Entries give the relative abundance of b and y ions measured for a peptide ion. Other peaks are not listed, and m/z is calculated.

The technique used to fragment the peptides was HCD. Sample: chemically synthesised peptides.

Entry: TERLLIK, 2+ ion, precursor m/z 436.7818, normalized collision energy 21
(771.509 10) "y(6)",
(726.451 1000) "b(6)",
(642.466 40) "y(5)",
(613.367 480) "b(5)",
(500.283 40) "b(4)",
(387.199 30) "b(3)",
(386.258 20) "y(6)++",
(373.281 10) "y(3)",
(363.729 30) "b(6)++",
(321.737 90) "y(5)++",
(307.187 50) "b(5)++",
(260.197 160) "y(2)",
(231.098 30) "b(2)",
(147.113 570) "y(1)"

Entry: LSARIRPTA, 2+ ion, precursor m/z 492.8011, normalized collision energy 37
(784.479 125) "y(7)",
(557.341 938) "y(5)",
(448.277 625) "b(8)++",
(444.257 500) "y(4)",
(436.259 250) "y(8)++",
(428.262 562) "b(4)",
(392.743 375) "y(7)++",
(357.224 250) "y(6)++",
(349.227 1000) "b(6)++",
(288.155 875) "y(3)",
(201.123 625) "b(2)",
(191.103 250) "y(2)"

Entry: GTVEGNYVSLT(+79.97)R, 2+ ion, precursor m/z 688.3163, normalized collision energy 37
(1118.488 70) "y(9)",
(1020.500 1000) "b(10)",
(989.445 160) "y(8)",
(932.424 50) "y(7)",
(818.381 120) "y(6)",
(655.317 120) "y(5)",
(556.249 200) "y(4)",
(387.187 40) "b(4)",
(175.119 340) "y(1)",
(159.076 130) "b(2)"

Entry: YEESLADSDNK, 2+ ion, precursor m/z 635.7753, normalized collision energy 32
(1107.480 213) "y(10)",
(978.437 902) "y(9)",
(849.395 606) "y(8)",
(762.363 312) "y(7)",
(649.279 771) "y(6)",
(578.242 426) "y(5)",
(509.188 66) "b(4)",
(489.722 16) "y(9)++",
(463.215 475) "y(4)",
(422.156 197) "b(3)",
(376.183 98) "y(3)",
(293.113 1000) "b(2)",
(261.156 426) "y(2)",
(147.113 213) "y(1)"

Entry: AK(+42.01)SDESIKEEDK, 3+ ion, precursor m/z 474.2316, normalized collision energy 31
(1179.538 30) "y(10)",
(1092.505 40) "y(9)",
(977.479 80) "y(8)",
(848.436 170) "y(7)",
(761.404 90) "y(6)",
(675.325 220) "y(11)++",
(660.284 10) "b(6)",
(648.320 270) "y(5)",
(590.272 1000) "y(10)++",
(573.251 20) "b(5)",
(546.756 110) "y(9)++",
(520.225 170) "y(4)",
(489.243 160) "y(8)++",
(444.209 20) "b(4)",
(424.722 80) "y(7)++",
(391.182 50) "y(3)",
(387.187 20) "b(7)++",
(381.206 20) "y(6)++",
(329.182 40) "b(3)",
(324.664 40) "y(5)++",
(262.140 220) "y(2)",
(242.150 240) "b(2)",
(147.113 170) "y(1)"

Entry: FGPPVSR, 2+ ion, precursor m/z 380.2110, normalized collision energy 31
(612.346 290) "y(6)",
(555.325 270) "y(5)",
(458.272 1000) "y(4)",
(361.219 80) "y(3)",
(278.166 570) "y(5)++",
(262.151 40) "y(2)",
(229.640 190) "y(4)++",
(205.097 70) "b(2)",
(175.119 90) "y(1)"